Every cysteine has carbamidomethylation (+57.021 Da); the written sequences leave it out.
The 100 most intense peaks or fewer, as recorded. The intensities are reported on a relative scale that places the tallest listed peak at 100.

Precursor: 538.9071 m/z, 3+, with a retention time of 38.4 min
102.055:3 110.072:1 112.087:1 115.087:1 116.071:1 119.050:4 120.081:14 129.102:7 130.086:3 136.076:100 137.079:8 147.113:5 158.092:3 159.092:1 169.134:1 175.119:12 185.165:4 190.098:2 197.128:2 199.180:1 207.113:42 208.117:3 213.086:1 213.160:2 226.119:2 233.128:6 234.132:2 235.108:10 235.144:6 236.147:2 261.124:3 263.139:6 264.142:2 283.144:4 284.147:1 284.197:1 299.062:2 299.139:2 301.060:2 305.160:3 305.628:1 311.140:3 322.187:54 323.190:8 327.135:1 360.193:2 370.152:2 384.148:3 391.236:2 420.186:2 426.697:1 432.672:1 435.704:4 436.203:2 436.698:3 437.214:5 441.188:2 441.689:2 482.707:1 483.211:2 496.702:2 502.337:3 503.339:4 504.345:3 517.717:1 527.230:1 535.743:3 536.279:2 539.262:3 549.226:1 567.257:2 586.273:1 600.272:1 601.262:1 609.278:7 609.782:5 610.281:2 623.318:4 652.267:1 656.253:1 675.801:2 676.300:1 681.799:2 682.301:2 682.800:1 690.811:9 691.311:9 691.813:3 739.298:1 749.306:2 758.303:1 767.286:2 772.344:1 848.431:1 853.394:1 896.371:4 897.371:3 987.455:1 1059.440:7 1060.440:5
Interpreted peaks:
y1+ +R 175.119
y2+ +F 322.187
y3+ +D 437.214
y4+ +V 536.279
y5+ +S 623.318
y7+ +PQ 848.431
y9++ +AE(+21.98) 535.743
y10++ +F 609.278
y11++ +Y 690.811
y12++ +Y 772.344
b2+ +AY 235.108
b6+ 767.286
y1-NH3+ 158.092
y2-NH3+ 305.160
y3-NH3+ 420.186
y10-H2O++ 600.272
y11-H2O++ 681.799
y11-NH3++ 682.301
b4-H2O+ 527.230
a2+ 207.113
int. PQ 226.119
int. YF-CO 283.144
int. YY-CO 299.139
int. YF 311.140
int. YY 327.135
imm. R-NH3 112.087
imm. F 120.081
imm. Y 136.076
imm. Y M+1 137.079
a2+ M+1 208.117
int. YF-CO M+1 284.147
y2+ M+1 323.190
y10++ M+1 609.782
y10++ M+2 610.281
y11-NH3++ M+1 682.800
y11++ M+1 691.311
y11++ M+2 691.813
Best candidate: AYYFAEPQSVDFR and a sodium ion in place of a proton (+21.982 Da), position not fixed by the fragments
Conf.: probable

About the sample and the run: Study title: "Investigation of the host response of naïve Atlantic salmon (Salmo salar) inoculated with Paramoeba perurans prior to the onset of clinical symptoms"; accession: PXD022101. Organism(s): Salmo salar. Recorded for this sample: material: blood serum. Protease for the digest: trypsin. Instrument used: Q Exactive. Fragmentation used: HCD.